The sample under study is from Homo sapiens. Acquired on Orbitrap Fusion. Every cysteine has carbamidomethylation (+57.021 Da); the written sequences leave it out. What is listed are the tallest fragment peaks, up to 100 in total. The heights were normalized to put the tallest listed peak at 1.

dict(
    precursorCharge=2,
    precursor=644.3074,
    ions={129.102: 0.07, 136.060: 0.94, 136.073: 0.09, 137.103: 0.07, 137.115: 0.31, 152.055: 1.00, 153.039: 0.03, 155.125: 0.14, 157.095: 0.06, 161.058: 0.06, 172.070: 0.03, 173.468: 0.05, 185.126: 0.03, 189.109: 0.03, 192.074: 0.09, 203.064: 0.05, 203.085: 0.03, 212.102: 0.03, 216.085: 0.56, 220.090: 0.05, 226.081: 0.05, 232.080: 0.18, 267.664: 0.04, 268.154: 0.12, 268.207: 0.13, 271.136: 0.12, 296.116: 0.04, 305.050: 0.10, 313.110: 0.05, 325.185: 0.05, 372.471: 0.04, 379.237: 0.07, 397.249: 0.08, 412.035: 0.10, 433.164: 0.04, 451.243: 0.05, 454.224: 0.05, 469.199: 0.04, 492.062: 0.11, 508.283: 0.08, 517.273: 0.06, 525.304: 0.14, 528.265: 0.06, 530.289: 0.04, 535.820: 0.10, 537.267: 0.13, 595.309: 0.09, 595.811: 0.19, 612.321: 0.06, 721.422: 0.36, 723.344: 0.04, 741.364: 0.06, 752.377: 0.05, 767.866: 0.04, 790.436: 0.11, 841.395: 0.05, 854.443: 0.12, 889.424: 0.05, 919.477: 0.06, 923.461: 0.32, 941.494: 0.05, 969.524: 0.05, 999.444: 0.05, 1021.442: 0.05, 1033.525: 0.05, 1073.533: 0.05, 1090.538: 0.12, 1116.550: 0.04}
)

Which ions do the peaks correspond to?
y1 +K[+8.0142]	155.13
y2 +L	268.21
y3 +E	397.25
y4 +Q	525.30
y6 +PV	721.42
b2 +VG	157.10
b3 +N	271.14
y1-18	137.12
y3-18	379.24
y4-17	508.28
y7-98	790.44
y8-98	919.48
y8-18	999.44
y9-98	1033.53
y10-98	1090.54
b5-98	469.20
a2	129.10
prec-98^2+	595.31
int(PVQ)	325.19
int(PVQE)	454.22

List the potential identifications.
VGNES[+79.9663]PVQELK[+8.0142] (very strong, 99%)

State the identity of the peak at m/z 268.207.
The ion y2 accounts for m/z 268.207: the last 2 residues (LK), charge 1+.